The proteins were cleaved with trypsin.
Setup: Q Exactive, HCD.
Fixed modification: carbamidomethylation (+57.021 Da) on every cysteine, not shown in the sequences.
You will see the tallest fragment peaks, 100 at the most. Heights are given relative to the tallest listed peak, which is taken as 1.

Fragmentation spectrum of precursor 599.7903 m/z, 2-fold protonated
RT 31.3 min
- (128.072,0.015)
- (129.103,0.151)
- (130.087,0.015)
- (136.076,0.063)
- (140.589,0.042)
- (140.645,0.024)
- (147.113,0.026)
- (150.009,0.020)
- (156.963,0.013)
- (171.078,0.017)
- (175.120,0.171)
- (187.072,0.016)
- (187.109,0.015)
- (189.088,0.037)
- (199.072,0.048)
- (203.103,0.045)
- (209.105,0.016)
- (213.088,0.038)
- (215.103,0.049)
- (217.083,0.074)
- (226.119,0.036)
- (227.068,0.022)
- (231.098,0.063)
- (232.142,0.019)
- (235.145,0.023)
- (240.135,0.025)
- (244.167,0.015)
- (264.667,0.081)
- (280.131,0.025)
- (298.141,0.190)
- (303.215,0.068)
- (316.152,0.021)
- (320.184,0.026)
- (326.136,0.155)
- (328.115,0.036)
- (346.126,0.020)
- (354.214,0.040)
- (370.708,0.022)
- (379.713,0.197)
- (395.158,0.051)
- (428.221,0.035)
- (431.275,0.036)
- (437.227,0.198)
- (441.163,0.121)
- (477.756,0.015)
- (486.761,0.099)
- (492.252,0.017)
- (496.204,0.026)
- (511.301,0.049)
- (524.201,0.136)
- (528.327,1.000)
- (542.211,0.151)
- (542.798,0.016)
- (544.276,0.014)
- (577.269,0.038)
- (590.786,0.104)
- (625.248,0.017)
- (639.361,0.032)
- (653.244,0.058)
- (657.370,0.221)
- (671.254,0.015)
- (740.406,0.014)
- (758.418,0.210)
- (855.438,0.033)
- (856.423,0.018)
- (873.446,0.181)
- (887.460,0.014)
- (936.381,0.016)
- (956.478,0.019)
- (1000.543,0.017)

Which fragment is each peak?
y1+ +R = 175.120, y2+ +K = 303.215, y3+ +Q = 431.275, y4+ +P = 528.327, y5+ +E = 657.370, y6+ +T = 758.418, y6++ = 379.713, y7+ +D = 873.446, y7++ = 437.227, y8++ +V = 486.761, y9++ +D = 544.276, b2+ +[-17.0265]-QD = 227.068, b3+ +V = 326.136, b4+ +D = 441.163, b5+ +T = 542.211, b6+ +E = 671.254, y4-NH3+ = 511.301, y5-H2O+ = 639.361, y5-H2O++ = 320.184, y6-H2O+ = 740.406, y6-H2O++ = 370.708, y7-H2O+ = 855.438, y7-NH3+ = 856.423, y7-H2O++ = 428.221, y8-H2O++ = 477.756, b5-H2O+ = 524.201, b6-H2O+ = 653.244, a2+ = 199.072, a3+ = 298.141, precursor-H2O++ = 590.786, internal-DV-CO = 187.109, internal-DT-CO = 189.088, internal-TE-CO = 203.103, internal-TE-H2O = 213.088, internal-DV = 215.103, internal-DT = 217.083, internal-PQ = 226.119, internal-TE = 231.098, internal-VDT = 316.152, internal-DTE-H2O = 328.115, internal-DTE = 346.126, internal-PQK = 354.214

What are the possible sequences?
[-17.0265]-QDVDTEPQKR (prob. 99%)

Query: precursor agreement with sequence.
Against the calculated m/z of 599.7886, the error is +2.9 ppm.

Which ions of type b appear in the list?
b2, b3, b4, b5 and b6.